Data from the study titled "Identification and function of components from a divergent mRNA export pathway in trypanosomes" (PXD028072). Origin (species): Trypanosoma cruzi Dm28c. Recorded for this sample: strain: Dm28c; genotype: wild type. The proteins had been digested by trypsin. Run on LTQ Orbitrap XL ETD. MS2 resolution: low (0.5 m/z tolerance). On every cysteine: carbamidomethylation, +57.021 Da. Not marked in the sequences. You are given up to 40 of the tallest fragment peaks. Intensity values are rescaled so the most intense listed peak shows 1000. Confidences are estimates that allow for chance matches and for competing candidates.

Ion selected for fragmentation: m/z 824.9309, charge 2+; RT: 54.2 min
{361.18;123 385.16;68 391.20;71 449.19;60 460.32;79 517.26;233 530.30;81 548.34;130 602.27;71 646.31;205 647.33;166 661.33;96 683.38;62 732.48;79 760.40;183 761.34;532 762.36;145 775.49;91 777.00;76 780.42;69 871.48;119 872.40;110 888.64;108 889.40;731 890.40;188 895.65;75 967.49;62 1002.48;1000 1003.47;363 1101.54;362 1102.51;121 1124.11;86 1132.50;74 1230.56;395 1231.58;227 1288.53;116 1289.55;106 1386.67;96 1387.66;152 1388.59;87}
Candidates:
- VYGVEVLQDEGVVSR, probability 0.99
Chemical formula: C72H117N19O25; Monoisotopic mass: 1647.8468 Da; Precursor mass error: +0.3 ppm; Bonds covered: 12 of 14; Observed mass: 1647.847 Da; Order not fixed by the main ion series: G3-V4, S14-R15
Peak annotations:
361.18 y(3)
460.32 y(4)
517.26 y(5)
646.31 y(6)
761.34 y(7)
889.40 y(8)
1002.48 y(9)
1101.54 y(10)
1230.56 y(11)
1386.67 y(13)
775.49 y(14)^2+
548.34 b(5)
647.33 b(6)
760.40 b(7)
1132.50 b(10)
1288.53 b(12)
1387.66 b(13)
530.30 b(5)-H2O
391.20 a(4)
732.48 a(7)
871.48 b(8)-NH3 or y(8)-H2O
762.36 y(7) iso1
890.40 y(8) iso1
1102.51 y(10) iso1
1231.58 y(11) iso1
1289.55 b(12) iso1
1388.59 b(13) iso1